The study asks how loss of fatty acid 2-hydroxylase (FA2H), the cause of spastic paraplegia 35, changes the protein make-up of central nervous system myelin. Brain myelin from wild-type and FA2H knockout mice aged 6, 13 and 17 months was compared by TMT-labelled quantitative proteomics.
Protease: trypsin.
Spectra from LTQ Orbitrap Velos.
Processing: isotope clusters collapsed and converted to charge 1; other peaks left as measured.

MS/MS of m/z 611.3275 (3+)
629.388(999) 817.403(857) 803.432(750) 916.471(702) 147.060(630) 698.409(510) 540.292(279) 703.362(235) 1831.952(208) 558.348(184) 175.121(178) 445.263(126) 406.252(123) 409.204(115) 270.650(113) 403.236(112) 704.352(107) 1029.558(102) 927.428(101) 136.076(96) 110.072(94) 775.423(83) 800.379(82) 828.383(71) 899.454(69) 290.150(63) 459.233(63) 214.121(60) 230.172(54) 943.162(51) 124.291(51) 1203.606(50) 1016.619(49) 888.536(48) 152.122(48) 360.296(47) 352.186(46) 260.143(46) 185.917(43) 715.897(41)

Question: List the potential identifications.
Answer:
1. [TMT6plex]-QSLAC[Propionamide]IVNYHLDR, 99%

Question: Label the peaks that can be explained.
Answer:
175.121  y1
290.150  y2
403.236  y3
540.292  y4
270.650  y4²⁺
703.362  y5
352.186  y5²⁺
817.403  y6
409.204  y6²⁺
916.471  y7
1029.558  y8
1203.606  y9
445.263  b2
558.348  b3
629.388  b4
803.432  b5
800.379  y6-NH3
899.454  y7-NH3
214.121  internal-VN
110.072  imm. H
136.076  imm. Y
230.172  whole tag

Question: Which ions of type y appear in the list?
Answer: y1, y2, y3, y4, y5, y6, y7, y8 and y9.

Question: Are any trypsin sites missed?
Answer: Count: 0.

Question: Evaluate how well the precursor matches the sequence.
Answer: Calc. m/z 611.3277, error -0.4 ppm.